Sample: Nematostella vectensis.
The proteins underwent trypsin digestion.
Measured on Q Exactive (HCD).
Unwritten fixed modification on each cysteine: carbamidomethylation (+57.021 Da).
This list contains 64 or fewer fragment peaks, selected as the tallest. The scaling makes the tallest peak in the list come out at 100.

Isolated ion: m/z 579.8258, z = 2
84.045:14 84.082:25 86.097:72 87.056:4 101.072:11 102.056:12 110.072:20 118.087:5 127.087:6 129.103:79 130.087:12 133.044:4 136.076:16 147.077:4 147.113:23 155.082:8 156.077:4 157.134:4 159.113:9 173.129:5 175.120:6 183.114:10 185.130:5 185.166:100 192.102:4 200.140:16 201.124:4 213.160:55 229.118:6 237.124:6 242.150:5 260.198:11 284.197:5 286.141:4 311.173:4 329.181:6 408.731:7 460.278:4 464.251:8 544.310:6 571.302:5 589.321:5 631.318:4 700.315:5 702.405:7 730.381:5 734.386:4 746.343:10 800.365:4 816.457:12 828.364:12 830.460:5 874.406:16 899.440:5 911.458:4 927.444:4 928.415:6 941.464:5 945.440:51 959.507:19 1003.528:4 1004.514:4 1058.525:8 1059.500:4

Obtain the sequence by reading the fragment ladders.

Precursor: m/z 579.8258; charge: 2+; neutral mass: 1157.637 Da.

Stepping through the y ions from the C-terminus, beginning from water plus a proton (19.018):
y1 147.113: +128.095 = K
y2 260.198: +113.085 = L/I
y4 460.278: +200.080 = possibly A + E (order not shown)
y5 589.321: +129.043 = E
y6 702.405: +113.084 = L/I
y7 830.460: +128.055 = Q
y8 959.507: +129.047 = E
The whole peptide (MH+) lies 199.14 above the last y ion, matching possibly A + K (order not shown)

b series, N-terminal end first, starting from the mass of a proton (1.007):
b2 200.140: +199.133 = possibly A + K (order not shown)
b3 329.181: +129.041 = E

Together the steps give <199.133>EQLE<200.080>LK, with each open stretch written as its mass. Mass does not tell L from I, so L stands for either.

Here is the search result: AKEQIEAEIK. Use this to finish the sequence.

199.133: AK, 199.132 by calculation
200.080: AE, 200.080 by calculation
Peptide mass: 1157.629 Da (calculated).

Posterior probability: 99%
Peak assignments: 84.045 immonium E-H2O, 84.082 immonium K-NH3, 86.097 immonium L/I, 101.072 immonium Q, 102.056 immonium E, 129.103 y1-H2O, 130.087 y1-NH3, 147.113 y1, 183.114 b2-NH3, 200.140 b2, 260.198 y2, 311.173 b3-H2O, 329.181 b3, 460.278 y4, 544.310 y9++, 589.321 y5, 702.405 y6, 830.460 y7, 959.507 y8